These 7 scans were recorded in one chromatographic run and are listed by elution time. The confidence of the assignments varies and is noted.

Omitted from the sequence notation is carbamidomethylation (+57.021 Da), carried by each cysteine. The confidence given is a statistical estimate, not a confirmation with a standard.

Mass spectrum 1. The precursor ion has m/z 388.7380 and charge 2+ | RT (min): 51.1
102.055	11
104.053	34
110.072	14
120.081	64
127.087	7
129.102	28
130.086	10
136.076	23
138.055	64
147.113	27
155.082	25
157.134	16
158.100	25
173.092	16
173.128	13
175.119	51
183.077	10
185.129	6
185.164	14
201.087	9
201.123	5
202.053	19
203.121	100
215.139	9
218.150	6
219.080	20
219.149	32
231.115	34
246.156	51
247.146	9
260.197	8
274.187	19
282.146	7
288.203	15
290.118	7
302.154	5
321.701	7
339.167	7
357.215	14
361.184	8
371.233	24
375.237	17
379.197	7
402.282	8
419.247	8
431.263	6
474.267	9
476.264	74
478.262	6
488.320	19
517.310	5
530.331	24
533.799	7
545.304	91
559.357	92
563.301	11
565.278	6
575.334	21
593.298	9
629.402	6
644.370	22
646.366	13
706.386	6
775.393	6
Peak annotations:
y(1) 147.113
y(2) 218.150
y(4) 431.263
y(5) 530.331
y(6) 629.402
b(2) 247.146
y(1)-H2O 129.102
y(1)-NH3 130.086
y(2)-NH3 201.123
a(2) 219.149
immonium F 120.081
ID: FVVVNAK
How sure: 0.90
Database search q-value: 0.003 | Precursor neutral mass: 775.461 Da

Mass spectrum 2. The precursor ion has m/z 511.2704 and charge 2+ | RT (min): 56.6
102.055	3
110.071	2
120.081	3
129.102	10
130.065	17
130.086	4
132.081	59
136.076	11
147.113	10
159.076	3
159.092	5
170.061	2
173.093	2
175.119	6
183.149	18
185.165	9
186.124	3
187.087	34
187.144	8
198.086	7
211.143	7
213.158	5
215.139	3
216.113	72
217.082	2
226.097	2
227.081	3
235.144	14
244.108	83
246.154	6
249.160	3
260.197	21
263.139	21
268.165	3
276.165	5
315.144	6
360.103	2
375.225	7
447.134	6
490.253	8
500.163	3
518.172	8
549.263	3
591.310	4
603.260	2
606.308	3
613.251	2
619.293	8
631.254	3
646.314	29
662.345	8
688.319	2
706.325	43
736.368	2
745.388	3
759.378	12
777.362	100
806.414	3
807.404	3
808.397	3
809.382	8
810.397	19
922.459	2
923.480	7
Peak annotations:
y(1) 175.119
y(2) 276.165
y(5) 591.310
y(6) 662.345
y(7) 809.382
y(8) 922.459
b(2) 213.158
a(2) 185.165
ID: VLM[+15.9949]ASLDTR
How sure: 0.90
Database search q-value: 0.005 | Precursor neutral mass: 1020.526 Da
Probable second peptide in the scan: GWASEDDLK [z=2] - y(1) 147.113, b(2) 244.108, y(2) 260.197, b(3) 315.144, y(3) 375.225, y(4) 490.253, y(5) 619.293, y(6) 706.325, y(7) 777.362

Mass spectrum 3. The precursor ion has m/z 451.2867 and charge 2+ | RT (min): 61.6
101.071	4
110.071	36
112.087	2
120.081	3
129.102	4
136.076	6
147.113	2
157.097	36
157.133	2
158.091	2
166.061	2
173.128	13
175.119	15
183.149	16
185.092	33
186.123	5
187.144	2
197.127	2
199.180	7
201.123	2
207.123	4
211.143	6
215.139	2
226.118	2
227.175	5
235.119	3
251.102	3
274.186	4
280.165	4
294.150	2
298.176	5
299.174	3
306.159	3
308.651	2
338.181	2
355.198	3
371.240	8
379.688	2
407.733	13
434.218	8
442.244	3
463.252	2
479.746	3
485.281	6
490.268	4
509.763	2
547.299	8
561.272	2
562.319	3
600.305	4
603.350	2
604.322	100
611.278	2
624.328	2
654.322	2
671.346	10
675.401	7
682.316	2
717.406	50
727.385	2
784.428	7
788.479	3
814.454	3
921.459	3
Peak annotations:
y(1) 147.113
y(5) 463.252
y(6) 562.319
y(7) 675.401
y(8) 788.479
b(2) 227.175
y(1)-H2O 129.102
y(2)-H2O 186.123
a(2) 199.180
ID: ILIVTTGGK
How sure: 0.90
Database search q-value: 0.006 | Precursor neutral mass: 900.559 Da
Probable second peptide in the scan: SPIGLQMR [z=2] - y(1) 175.119, b(2) 185.092, b(3) 298.176, y(2) 306.159, b(4) 355.198, y(3) 434.218, y(4) 547.299, y(5) 604.322, y(6) 717.406, y(7) 814.454

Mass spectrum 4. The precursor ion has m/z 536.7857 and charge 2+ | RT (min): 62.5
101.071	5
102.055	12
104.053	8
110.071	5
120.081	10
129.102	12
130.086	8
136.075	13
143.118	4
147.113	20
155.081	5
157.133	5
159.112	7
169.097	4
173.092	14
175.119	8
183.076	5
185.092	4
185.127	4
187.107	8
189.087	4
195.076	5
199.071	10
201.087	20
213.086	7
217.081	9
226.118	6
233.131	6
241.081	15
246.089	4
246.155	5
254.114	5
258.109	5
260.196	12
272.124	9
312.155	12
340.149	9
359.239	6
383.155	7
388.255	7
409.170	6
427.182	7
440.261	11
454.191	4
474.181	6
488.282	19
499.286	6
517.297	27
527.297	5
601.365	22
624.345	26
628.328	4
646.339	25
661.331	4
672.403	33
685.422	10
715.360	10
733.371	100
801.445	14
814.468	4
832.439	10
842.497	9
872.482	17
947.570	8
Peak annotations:
y(1) 175.119
y(2) 246.155
y(3) 359.239
y(4) 488.282
y(5) 601.365
y(6) 672.403
y(7) 801.445
y(8) 872.482
b(2) 201.087
b(3) 272.124
b(2)-H2O 183.076
b(3)-H2O 254.114
b(4)-H2O 383.155
b(5)-H2O 454.191
a(1) 102.055
a(2) 173.092
ID: EAAEAIELAR
How sure: 0.50
Next best: EAAEAIEIAR - 0.50
Precursor neutral mass: 1071.557 Da
Probable second peptide in the scan: MNTVSKPIIPSPAPR [z=3] - b(2) 246.089, y(4) 440.261, y(6) 624.345, b(6) 661.331, y(9) 947.570

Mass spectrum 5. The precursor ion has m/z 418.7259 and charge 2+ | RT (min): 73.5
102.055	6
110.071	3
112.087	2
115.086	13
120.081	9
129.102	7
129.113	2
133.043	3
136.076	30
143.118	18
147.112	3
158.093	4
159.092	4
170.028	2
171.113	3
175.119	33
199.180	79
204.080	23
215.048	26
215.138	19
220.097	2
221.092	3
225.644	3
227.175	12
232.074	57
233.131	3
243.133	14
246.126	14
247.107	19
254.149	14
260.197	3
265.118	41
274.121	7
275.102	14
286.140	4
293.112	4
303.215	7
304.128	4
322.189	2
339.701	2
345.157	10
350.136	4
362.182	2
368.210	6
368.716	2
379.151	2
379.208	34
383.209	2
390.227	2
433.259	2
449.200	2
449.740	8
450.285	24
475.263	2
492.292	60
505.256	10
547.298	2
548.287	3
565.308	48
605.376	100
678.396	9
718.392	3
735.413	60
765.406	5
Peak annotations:
y(1) 175.119
y(2) 322.189
y(3) 379.208
y(4) 492.292
y(5) 605.376
y(6) 765.406
y(6)++ 383.209
b(2) 232.074
b(3) 345.157
y(1)-NH3 158.093
y(3)-NH3 362.182
y(4)-NH3 475.263
a(2) 204.080
immonium R-NH3 112.087
immonium F 120.081
immonium R 129.113
immonium C(cam) 133.043
ID: ACLLGFR
How sure: 0.99
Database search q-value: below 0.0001 | Precursor neutral mass: 835.437 Da
Probable second peptide in the scan: LIEYGIDFKR [z=3] - b(2) 227.175, y(2) 303.215, y(3) 450.285, y(4) 565.308, y(5) 678.396, y(6) 735.413

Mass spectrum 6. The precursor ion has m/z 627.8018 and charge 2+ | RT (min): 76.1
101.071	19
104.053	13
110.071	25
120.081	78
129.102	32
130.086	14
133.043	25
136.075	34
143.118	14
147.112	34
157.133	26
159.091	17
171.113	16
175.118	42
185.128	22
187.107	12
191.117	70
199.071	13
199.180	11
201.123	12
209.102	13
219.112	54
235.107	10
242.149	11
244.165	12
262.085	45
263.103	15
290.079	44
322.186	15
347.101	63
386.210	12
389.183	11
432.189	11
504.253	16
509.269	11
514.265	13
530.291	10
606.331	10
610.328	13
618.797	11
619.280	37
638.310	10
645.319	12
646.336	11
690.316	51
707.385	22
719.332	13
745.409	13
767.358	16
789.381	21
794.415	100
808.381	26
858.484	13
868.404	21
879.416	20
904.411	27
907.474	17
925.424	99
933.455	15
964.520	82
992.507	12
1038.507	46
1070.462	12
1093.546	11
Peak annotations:
y(1) 147.112
y(6) 530.291
y(7) 645.319
y(8) 808.381
y(9) 879.416
y(10) 992.507
b(2) 263.103
y(1)-H2O 129.102
y(1)-NH3 130.086
y(2)-NH3 201.123
a(2) 235.107
precursor-H2O++ 618.797
precursor-NH3++ 619.280
immonium F 120.081
immonium Y 136.075
ID: FDLAYDGTGPAK
How sure: 0.95
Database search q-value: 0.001 | Precursor neutral mass: 1253.589 Da
Probable second peptide in the scan: CEGISTNGLFR [z=2] - y(1) 175.118, b(2) 290.079, y(2) 322.186, b(3) 347.101, y(5) 606.331, y(6) 707.385, y(7) 794.415, y(9) 964.520

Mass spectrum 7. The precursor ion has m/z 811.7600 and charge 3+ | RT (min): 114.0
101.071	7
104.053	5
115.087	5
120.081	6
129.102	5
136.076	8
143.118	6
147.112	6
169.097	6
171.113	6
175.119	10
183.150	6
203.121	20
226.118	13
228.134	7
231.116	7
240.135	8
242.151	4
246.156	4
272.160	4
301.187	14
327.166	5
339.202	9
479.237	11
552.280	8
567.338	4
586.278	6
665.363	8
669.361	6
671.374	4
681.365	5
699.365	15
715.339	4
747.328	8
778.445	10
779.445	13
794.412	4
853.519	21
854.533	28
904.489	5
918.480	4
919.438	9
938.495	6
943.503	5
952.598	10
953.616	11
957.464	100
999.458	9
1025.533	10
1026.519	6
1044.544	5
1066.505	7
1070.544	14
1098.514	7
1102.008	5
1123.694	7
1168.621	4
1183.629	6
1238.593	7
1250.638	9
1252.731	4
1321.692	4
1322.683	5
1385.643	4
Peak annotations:
y(1) 175.119
y(6) 747.328
y(8) 957.464
y(8)++ 479.237
y(9) 1070.544
y(10) 1183.629
b(2) 171.113
b(3) 272.160
b(6) 586.278
b(7) 699.365
b(10) 938.495
b(11) 1025.533
b(13) 1250.638
b(7)-H2O 681.365
a(2) 143.118
a(7) 671.374
PAA internal 240.135
PAAS internal 327.166
QLP internal 339.202
PAASPQ internal 552.280
immonium Q 101.071
ID: GITADQLPAASPQLLPLNEEAER
How sure: 0.99
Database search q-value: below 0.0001 | Precursor neutral mass: 2432.258 Da

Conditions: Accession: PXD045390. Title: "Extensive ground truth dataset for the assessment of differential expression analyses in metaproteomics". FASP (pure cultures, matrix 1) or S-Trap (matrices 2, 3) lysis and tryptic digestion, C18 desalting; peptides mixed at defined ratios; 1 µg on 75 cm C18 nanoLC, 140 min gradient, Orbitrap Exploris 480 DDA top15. Digested with trypsin. Tandem mass spectra were obtained on Orbitrap Exploris 480 by means of HCD fragmentation.